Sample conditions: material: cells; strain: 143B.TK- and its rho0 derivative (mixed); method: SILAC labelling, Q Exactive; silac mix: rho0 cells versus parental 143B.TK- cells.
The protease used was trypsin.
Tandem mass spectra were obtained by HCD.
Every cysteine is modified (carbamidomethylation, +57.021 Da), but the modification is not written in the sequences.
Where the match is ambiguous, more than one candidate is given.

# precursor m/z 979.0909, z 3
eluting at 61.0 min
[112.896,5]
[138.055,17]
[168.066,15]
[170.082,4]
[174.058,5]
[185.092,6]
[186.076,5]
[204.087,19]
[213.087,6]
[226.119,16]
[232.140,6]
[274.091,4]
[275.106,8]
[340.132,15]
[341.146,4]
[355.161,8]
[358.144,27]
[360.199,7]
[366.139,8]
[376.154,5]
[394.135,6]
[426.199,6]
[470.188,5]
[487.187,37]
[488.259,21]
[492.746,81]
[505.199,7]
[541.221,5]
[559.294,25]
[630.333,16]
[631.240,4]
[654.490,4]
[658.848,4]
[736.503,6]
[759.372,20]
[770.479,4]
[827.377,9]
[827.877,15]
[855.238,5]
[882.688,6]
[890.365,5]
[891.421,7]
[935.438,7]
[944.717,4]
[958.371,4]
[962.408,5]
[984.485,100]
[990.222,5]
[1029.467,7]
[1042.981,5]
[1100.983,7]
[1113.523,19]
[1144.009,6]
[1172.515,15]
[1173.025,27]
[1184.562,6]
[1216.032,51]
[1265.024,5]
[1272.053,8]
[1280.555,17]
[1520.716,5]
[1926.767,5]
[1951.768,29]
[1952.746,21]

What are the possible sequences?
{"[+42.0106]-MTTESGSDSESKPDQEAEPQEAAGAQGR": "99%"}

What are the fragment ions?
232.140 → y2+
360.199 → y3+
488.259 → y5+
559.294 → y6+
630.333 → y7+
759.372 → y8+
984.485 → y10+
492.746 → y10++
1113.523 → y11+
1184.562 → y12+
827.377 → y16++
891.421 → y17++
1042.981 → y20++
1144.009 → y22++
1172.515 → y23++
1216.032 → y24++
1280.555 → y25++
174.058 → b1+
275.106 → b2+
376.154 → b3+
505.199 → b4+
1951.768 → b18+
1272.053 → y25-NH3++
358.144 → b3-H2O+
487.187 → b4-H2O+
631.240 → b6-H2O+
185.092 → internal-PD-CO
213.087 → internal-PD
226.119 → internal-PQ
341.146 → internal-PDQ
355.161 → internal-EPQ
426.199 → internal-AEPQ
470.188 → internal-PDQE
827.877 → y16++ 13C
1173.025 → y23++ 13C

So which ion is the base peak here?
The m/z 984.485 peak is y10+, meaning the last 10 residues (PQEAAGAQGR), charge 1+.